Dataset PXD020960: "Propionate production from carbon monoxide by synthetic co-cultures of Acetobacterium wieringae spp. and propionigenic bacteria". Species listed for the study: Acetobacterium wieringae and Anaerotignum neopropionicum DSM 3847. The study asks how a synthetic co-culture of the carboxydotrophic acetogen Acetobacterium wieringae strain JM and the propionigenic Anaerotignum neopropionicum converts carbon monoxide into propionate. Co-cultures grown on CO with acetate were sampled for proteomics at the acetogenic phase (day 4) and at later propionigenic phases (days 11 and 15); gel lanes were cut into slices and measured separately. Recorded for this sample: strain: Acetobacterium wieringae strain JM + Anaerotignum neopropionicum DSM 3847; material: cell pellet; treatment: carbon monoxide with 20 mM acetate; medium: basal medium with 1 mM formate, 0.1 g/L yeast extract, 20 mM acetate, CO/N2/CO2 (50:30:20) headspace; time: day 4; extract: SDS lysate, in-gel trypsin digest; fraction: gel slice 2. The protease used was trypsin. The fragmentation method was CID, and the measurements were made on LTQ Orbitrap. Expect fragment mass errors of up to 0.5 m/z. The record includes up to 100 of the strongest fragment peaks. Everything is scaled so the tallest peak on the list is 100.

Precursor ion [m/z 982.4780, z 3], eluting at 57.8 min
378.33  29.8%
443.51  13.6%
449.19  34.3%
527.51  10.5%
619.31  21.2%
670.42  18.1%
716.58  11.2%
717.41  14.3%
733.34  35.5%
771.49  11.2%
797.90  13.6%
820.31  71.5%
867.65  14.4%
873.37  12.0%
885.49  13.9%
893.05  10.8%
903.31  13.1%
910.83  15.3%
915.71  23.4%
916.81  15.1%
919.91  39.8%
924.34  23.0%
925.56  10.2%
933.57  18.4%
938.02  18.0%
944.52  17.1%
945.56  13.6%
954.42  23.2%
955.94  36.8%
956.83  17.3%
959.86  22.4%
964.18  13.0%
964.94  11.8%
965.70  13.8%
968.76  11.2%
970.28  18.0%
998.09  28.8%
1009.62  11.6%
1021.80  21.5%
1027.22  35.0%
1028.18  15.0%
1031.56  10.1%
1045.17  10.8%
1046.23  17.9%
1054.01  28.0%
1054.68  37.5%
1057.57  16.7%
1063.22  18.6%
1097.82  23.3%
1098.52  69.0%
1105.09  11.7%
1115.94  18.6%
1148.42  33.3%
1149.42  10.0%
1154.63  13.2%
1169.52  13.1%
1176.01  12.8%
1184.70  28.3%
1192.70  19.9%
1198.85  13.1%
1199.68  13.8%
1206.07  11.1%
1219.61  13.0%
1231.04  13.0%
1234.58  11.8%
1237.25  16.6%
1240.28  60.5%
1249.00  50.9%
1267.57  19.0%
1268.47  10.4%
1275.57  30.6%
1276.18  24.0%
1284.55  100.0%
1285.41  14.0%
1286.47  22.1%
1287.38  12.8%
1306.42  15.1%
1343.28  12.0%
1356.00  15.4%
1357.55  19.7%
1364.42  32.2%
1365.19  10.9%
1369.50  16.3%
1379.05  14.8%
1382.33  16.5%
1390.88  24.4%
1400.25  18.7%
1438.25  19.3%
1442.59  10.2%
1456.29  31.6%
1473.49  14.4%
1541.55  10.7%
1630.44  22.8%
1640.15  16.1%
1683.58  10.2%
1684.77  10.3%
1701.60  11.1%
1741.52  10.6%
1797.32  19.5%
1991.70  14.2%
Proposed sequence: GLYDEC[+57.0215]FAAATSAVDLLNTLSNGLAC[+57.0215]AK
Posterior probability: 99%
Mods: carbamidomethylation on C6 and carbamidomethylation on C26; Calculated monoisotopic mass: 2944.3947 Da; Mass error: +5.9 ppm; Bonds covered: 16 of 27; Neutral mass: 2944.412 Da; Residues the ladder does not order: G1-Y3, D4-E5, C6-F7, T11-S12, V14-L17, N18-T19, L24-A25
Peak labels:
378.33 → y3
449.19 → y4 or b4
619.31 → y6
733.34 → y7
820.31 → y8
885.49 → b7
924.34 → y18++
933.57 → y9
959.86 → y19++
998.09 → b19-H2O++
1027.22 → b9
1028.18 → b9 isotope
1054.68 → b20-H2O++
1098.52 → b10
1148.42 → y11
1149.42 → y11 isotope
1184.70 → y23++
1192.70 → b23++
1240.28 → b24-H2O++ or y24-H2O++
1249.00 → b24++ or y24++
1275.57 → b25-H2O++
1284.55 → b25++
1286.47 → b12
1287.38 → b12 isotope
1306.42 → y25++
1357.55 → b13
1364.42 → b26++
1400.25 → b27++